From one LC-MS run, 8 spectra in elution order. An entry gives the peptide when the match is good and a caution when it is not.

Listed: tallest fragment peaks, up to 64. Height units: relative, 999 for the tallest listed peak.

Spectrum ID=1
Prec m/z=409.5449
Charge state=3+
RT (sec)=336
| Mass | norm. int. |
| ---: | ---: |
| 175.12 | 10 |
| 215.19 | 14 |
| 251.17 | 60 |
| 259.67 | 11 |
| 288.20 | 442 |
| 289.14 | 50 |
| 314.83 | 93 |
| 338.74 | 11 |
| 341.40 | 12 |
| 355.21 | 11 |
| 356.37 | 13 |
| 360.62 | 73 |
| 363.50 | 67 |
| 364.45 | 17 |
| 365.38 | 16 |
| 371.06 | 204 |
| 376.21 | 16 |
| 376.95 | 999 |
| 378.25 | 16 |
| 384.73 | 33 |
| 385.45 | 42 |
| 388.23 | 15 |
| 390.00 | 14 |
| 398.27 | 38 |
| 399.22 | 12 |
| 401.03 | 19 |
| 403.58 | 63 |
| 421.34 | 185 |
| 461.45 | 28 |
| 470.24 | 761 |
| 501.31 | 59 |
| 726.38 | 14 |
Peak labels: y2 +IR 288.20, b2 +(tmt)-RD 501.31, b2^2 251.17, b5^2 +S(ph)RD 470.24, y5-H3PO4^2 314.83, b5-H2O^2 461.45, y6^2 or b5-H3PO4^2 421.34, p-H3PO4^3 376.95
Peptide candidates:
1. (tmt)-RDS(ph)RDIR | 75%
2. another sequence or form | 25%

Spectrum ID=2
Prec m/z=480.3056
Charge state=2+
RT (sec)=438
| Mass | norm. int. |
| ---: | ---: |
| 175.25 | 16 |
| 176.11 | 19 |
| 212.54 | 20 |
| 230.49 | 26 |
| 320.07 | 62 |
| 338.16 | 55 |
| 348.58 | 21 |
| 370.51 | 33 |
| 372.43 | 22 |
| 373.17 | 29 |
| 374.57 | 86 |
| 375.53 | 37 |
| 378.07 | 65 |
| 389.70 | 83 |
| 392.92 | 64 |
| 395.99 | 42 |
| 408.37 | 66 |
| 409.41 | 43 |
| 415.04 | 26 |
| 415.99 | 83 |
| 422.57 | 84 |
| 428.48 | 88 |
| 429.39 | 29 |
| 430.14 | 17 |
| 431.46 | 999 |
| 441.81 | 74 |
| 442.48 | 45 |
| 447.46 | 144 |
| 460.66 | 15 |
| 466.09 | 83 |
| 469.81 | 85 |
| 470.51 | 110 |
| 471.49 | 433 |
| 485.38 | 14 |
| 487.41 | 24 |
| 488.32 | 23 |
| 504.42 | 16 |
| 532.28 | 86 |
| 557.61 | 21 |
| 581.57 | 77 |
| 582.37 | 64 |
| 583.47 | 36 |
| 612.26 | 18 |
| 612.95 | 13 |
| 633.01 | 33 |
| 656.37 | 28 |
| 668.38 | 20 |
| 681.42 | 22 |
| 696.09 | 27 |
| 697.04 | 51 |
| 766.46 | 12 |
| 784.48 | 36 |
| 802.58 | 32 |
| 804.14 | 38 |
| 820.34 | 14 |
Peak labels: no assignments
Peptide candidates: not identified

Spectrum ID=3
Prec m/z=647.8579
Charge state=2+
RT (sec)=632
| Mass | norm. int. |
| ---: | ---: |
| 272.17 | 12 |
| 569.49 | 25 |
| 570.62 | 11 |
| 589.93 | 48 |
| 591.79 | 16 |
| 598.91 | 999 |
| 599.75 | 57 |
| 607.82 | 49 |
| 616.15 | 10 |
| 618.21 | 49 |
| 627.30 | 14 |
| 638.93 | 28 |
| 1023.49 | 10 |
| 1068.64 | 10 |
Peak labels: no assignments
Peptide candidates: unknown

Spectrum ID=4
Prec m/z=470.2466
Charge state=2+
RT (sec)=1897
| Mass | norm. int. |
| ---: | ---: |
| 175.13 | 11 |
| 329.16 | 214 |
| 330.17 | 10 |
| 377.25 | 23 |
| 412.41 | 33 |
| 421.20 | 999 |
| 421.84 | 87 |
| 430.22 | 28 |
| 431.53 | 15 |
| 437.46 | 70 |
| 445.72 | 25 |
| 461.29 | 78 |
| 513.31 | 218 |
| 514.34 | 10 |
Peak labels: no assignments
Peptide candidates: not identified

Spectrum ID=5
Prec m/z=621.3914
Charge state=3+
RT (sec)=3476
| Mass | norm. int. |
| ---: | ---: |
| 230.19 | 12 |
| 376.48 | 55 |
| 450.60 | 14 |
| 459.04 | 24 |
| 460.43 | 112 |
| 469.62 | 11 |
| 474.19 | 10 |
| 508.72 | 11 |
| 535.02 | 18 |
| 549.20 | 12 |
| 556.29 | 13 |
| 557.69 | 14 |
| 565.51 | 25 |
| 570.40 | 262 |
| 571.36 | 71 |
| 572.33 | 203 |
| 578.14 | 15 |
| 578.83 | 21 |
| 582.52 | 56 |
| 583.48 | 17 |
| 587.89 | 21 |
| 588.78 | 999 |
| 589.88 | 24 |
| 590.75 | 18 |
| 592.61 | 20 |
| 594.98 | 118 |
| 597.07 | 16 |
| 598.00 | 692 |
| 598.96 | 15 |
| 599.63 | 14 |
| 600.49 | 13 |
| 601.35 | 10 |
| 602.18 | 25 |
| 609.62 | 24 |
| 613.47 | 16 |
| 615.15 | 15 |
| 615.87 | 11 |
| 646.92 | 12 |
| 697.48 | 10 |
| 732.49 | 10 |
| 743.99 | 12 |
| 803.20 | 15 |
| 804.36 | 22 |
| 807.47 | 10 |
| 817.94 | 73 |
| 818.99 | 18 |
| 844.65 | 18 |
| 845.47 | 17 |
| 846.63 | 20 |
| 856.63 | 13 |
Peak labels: y3 +PPK(tmt) 570.40, b7-H3PO4^2 598.00, y3 M+1 571.36
Peptide candidates:
1. (tmt)-K(tmt)VAVVRT(ph)PPK(tmt) | 45%
2. another sequence or form | 55%

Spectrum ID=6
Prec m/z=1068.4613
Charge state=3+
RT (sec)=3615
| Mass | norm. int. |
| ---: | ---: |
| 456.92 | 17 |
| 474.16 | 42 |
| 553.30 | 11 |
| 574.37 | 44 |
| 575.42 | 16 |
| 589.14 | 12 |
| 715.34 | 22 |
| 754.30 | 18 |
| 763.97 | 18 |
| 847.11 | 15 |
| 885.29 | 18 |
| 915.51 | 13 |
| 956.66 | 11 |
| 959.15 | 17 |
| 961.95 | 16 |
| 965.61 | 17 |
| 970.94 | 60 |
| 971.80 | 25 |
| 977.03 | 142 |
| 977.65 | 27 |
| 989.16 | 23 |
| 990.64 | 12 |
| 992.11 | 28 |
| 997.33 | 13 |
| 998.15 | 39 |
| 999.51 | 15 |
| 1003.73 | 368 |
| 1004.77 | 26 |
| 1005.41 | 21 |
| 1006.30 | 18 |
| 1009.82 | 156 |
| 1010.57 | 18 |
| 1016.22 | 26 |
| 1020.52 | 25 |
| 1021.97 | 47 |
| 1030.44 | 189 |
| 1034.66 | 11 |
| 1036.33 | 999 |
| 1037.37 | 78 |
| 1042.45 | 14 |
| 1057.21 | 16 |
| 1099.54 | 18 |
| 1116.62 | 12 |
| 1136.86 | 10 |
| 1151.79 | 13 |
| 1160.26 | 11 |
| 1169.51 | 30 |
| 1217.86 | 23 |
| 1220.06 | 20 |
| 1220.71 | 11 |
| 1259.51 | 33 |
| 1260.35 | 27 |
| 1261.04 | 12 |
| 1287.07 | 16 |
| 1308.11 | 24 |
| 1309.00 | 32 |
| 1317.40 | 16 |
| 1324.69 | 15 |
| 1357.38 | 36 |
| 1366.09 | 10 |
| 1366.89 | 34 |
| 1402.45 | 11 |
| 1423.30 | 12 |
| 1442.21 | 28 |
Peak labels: no assignments
Peptide candidates: no peptide assigned

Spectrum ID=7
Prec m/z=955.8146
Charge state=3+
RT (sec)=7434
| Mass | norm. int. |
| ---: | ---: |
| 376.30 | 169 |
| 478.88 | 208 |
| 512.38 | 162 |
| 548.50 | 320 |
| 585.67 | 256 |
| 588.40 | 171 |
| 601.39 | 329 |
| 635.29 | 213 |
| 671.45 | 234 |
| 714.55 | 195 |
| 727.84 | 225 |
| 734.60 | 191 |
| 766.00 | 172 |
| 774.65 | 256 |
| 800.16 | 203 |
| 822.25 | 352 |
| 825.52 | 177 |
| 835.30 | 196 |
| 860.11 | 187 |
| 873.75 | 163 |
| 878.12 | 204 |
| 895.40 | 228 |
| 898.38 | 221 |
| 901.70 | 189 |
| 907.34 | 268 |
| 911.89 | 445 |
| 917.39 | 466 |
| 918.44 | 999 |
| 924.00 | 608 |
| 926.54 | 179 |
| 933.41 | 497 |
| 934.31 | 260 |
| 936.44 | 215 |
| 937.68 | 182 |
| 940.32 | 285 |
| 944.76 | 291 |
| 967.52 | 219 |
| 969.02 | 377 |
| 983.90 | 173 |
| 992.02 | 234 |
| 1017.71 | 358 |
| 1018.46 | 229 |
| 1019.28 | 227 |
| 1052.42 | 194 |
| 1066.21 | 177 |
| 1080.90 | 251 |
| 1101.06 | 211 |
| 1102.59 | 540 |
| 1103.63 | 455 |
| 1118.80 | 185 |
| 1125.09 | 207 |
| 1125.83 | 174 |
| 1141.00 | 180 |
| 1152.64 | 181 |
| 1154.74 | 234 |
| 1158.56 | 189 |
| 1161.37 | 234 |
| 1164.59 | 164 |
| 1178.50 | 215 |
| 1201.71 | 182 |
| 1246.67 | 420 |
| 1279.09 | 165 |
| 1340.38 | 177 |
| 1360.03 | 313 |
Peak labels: no assignments
Peptide candidates: no reliable match

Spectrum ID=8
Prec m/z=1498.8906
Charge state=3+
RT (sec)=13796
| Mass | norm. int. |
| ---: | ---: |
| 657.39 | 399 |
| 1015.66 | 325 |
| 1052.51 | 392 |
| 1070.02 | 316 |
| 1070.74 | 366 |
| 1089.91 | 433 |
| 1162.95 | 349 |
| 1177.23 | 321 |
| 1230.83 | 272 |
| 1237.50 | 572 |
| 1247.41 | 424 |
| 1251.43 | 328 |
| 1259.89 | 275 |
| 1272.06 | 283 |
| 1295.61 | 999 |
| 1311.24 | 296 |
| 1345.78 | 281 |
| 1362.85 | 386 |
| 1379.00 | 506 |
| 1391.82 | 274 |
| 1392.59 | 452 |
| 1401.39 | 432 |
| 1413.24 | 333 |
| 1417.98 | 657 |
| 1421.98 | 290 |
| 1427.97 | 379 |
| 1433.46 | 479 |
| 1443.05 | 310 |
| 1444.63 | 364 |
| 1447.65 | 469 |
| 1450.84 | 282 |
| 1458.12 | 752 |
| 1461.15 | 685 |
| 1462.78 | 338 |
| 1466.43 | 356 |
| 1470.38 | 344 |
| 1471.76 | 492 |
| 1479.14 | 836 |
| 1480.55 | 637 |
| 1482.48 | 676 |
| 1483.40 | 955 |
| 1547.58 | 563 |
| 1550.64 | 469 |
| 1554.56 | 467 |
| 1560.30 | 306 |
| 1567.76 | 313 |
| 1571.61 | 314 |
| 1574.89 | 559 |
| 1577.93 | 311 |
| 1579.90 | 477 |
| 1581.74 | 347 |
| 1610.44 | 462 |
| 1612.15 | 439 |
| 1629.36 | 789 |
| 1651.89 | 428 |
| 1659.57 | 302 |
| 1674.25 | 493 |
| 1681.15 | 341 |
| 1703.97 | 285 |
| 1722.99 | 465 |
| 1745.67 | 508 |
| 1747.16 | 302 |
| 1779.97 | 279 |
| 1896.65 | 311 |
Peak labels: no assignments
Peptide candidates: unidentified

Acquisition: Organism of origin: Mus musculus. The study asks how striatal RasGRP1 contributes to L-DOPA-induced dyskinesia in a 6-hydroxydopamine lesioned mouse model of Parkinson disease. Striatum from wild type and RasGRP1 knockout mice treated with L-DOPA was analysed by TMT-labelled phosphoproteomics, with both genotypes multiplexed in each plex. Striatum lysed in RIPA, acetone precipitated, reduced/alkylated, trypsin digested, TMT labelled and pooled; phosphopeptides enriched with Fe-NTA; nanoLC on PepMap C18 (240 min gradient), Orbitrap Fusion SPS-MS3. Sample details: material: striatum; treatment: L-DOPA; extract: phosphopeptide enrichment (Fe-NTA). Enzymatic digestion was performed using trypsin. Instrument: Orbitrap Fusion; fragmentation: CID. Low-resolution MS/MS; allow 0.5 m/z on fragment masses.